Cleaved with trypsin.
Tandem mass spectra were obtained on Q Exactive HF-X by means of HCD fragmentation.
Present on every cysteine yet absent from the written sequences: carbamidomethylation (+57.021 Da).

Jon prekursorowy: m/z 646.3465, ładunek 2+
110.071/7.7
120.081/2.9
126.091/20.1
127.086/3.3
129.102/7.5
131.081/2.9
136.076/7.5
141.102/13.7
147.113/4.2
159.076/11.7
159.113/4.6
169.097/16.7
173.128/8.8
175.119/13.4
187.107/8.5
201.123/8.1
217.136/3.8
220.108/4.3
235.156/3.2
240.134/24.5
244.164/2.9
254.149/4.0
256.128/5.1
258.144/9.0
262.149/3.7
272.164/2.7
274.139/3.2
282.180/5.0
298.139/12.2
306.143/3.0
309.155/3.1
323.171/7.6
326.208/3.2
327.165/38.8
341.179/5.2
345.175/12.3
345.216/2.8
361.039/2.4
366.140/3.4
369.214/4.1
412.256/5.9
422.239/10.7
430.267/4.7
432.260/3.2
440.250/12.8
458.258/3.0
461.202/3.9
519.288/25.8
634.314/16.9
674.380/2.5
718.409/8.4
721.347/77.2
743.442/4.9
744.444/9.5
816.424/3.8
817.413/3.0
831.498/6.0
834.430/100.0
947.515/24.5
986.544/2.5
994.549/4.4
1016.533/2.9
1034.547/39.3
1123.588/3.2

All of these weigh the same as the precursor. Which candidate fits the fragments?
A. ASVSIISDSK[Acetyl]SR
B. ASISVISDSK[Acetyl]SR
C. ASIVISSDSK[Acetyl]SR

Answer: A
Matched b and y ion counts: 13 for A, 10 for B and 8 for C.

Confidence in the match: 99%
Assignments: y_1 175.119 | y_2 262.149 | y_3 432.260 | y_4 519.288 | y_5 634.314 | y_6 721.347 | y_7 834.430 | y_8 947.515 | y_9 1034.547 | b_2 159.076 | b_3 258.144 | b_4 345.175 | b_5 458.258 | y_7-H2O 816.424 | y_9-H2O 1016.533 | b_3-H2O 240.134 | b_4-H2O 327.165 | b_5-H2O 440.250 | a_2 131.081 | a_5 430.267 | int(SV-CO) 159.113 | int(SV-H2O) 169.097 | int(SI-CO) 173.128 | int(SV) 187.107 | int(SI) 201.123 | int(SVS-H2O) 256.128 | int(SVS) 274.139 | Imm-K(ac)-NH3 126.091